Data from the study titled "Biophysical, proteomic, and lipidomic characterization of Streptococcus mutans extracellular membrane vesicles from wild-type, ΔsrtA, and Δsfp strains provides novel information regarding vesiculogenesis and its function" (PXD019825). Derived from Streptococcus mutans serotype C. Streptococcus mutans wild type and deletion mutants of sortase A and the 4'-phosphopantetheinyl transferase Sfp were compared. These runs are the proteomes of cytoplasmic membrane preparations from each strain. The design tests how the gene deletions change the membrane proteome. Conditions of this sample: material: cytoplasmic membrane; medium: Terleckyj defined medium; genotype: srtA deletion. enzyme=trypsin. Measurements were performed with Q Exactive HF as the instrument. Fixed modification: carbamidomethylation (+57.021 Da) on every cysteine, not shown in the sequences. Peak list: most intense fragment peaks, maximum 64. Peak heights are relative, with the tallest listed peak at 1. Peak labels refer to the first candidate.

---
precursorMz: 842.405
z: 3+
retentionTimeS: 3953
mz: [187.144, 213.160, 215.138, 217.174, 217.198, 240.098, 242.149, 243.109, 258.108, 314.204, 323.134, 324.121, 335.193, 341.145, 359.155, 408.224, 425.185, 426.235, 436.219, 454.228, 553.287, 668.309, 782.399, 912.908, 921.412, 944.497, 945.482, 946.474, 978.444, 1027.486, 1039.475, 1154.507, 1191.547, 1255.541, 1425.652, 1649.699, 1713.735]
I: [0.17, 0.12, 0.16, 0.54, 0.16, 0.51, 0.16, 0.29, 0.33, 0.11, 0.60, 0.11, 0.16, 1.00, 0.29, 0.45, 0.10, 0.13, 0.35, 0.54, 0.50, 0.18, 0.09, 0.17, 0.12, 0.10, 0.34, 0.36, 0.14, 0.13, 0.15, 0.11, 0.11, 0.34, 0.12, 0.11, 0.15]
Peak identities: 425.185 (y3 +MM[+15.9949]K), 553.287 (y4 +K), 668.309 (y5 +D), 1039.475 (y8 +EEI), 1154.507 (y9 +D), 1255.541 (y10 +T), 1425.652 (y12 +GL), 1713.735 (y15 +SNS), 921.412 (y16^2 +Q), 1027.486 (y18^2 +VI), 258.108 (b2 +EQ), 359.155 (b3 +T), 1191.547 (y10-CH4SO), 912.908 (y16-NH3^2), 240.098 (b2-H2O), 341.145 (b3-H2O), 454.228 (b4-H2O), 187.144 (internal-TI-CO), 213.160 (internal-IV), 215.138 (internal-TI), 242.149 (internal-IQ), 314.204 (internal-TIV)
Leading candidate: EQTIVIQSNSGLTDEEIDKMM[+15.9949]K, 0.50; EQTIVIQSNSGLTDEEIDKM[+15.9949]MK, 0.45
Same sequence; the site is what is uncertain.
Measured neutral mass: 2524.193 Da